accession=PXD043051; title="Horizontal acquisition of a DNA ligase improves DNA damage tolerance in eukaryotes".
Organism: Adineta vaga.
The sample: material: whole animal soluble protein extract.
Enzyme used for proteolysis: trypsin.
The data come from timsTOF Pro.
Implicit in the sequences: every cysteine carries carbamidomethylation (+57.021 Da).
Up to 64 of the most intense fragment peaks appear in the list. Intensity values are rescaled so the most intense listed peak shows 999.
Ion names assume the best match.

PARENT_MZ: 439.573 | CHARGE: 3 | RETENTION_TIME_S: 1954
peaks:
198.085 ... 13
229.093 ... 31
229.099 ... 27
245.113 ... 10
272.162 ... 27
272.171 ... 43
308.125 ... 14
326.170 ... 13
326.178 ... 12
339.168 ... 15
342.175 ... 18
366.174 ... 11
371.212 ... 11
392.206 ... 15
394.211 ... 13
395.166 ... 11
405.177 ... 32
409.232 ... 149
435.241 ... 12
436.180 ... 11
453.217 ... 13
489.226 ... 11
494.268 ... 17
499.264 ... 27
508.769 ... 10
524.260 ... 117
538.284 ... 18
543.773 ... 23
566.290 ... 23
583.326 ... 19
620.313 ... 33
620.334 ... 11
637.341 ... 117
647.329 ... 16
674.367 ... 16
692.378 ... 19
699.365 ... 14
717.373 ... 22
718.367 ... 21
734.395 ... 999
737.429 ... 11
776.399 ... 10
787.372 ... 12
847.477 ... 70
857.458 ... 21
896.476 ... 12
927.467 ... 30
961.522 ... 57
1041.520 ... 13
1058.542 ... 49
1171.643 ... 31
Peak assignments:
229.093: internal NN
272.171: y2
326.170: internal PLD
339.168: b4-NH3
342.175: internal INN
366.174: internal LDH
392.206: y3-NH3
409.232: y3
453.217: b5-NH3
524.260: y4
538.284: y9²⁺
566.290: b6-NH3
583.326: b6
620.313: y5-NH3
637.341: y5
717.373: y6-NH3
734.395: y6
847.477: y7
961.522: y8
1058.542: y9-NH3
1171.643: y10-NH3
Candidate: AGINNLPLDHPR (confident)
Modifications: none
Molecular formula: C57H93N19O17
Theoretical neutral mass: 1315.6997 Da
Share of listed intensity explained: 79%
From protein: RNB domain-containing protein (XAT740_LOCUS48829, A0A816BIP1)
Location: 232-243
Precursor neutral mass: 1315.697 Da
Order not shown by the fragments: A1-I3, P11-R12